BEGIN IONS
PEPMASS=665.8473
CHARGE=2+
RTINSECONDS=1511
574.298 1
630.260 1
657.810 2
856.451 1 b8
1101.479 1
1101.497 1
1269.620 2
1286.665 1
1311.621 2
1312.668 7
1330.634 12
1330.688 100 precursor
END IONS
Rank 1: RATVEEAVWNR [60%]; else anything else [40%]
Measured neutral mass: 1329.680 Da

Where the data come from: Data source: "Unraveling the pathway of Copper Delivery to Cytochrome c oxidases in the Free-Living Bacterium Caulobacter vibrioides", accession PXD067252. The sample was prepared from Caulobacter vibrioides NA1000. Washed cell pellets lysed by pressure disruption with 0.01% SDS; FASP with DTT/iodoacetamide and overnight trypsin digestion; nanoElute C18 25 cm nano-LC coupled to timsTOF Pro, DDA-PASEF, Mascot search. Proteolytic enzyme: trypsin. MS used: timsTOF Pro.